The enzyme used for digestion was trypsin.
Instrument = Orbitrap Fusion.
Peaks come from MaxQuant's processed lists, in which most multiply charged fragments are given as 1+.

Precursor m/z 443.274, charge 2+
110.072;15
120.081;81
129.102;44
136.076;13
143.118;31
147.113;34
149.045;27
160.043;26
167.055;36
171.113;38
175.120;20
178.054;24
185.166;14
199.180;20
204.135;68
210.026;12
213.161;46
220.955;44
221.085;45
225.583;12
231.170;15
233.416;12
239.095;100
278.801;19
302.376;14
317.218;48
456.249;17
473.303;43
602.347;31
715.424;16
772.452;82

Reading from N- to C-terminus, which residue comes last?
The residue is lysine (K).

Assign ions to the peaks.
147.11 -> y1; 204.14 -> y2; 317.22 -> y3; 473.30 -> y5; 602.35 -> y6; 715.42 -> y7; 772.45 -> y8; 171.11 -> b2; 129.10 -> y1-H2O; 143.12 -> a2

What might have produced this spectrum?
LGLEGVIGK
Match confidence: confident
Could also be: none found

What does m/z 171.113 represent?
The ion b2 gives the peak at m/z 171.113; it corresponds to the first 2 residues (LG), charge 1+.

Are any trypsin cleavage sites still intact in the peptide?
No.

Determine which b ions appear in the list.
b2.